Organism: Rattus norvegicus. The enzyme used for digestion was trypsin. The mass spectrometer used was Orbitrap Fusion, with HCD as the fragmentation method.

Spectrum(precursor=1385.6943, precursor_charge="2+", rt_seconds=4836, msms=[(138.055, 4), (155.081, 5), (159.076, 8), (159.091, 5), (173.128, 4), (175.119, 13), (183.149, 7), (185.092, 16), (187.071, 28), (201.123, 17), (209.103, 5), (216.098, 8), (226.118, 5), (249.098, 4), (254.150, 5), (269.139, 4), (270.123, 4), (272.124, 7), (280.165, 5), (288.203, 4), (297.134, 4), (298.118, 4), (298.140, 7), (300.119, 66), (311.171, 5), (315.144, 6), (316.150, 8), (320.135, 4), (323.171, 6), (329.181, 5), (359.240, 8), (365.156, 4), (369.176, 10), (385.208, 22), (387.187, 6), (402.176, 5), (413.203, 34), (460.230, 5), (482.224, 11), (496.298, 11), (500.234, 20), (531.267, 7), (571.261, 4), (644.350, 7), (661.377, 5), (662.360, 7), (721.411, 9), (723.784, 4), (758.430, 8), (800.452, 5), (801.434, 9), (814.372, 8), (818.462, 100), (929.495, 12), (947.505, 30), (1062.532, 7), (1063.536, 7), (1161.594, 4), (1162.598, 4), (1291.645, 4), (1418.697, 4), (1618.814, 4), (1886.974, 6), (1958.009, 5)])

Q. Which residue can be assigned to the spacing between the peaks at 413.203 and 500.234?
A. The peaks are 87.031 apart, matching serine (S) with residue mass 87.032.

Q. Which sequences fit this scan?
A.
#1 (+42.01)-AADISQWAGPLSLQEVDEPPQHALR	firm, 99%

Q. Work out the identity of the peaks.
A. {"155.081": "int(GP)", "159.076": "int(AD-CO)", "159.091": "imm(W)", "173.128": "int(IS-CO)", "175.119": "y1", "185.092": "b2", "187.071": "int(AD)", "201.123": "int(IS)", "209.103": "int(HA)", "216.098": "int(SQ)", "226.118": "int(PQ)", "272.124": "a3", "288.203": "y2", "298.140": "int(DIS-H2O)", "300.119": "b3", "311.171": "int(ISQ-H2O)", "315.144": "int(QW)", "316.150": "int(DIS)", "323.171": "int(PPQ)", "329.181": "int(ISQ)", "359.240": "y3", "385.208": "a4", "387.187": "int(ADIS)", "402.176": "int(SQW)", "413.203": "b4", "460.230": "int(PPQH)", "482.224": "b5-H2O", "496.298": "y4", "500.234": "b5", "531.267": "int(PPQHA)", "644.350": "int(PPQHAL)", "721.411": "y6", "801.434": "y7-NH3", "814.372": "b7", "818.462": "y7", "929.495": "y8-H2O", "947.505": "y8", "1062.532": "y9", "1063.536": "y19-NH3(2+)", "1161.594": "y10", "1162.598": "y10 iso1", "1418.697": "y12", "1618.814": "y14"}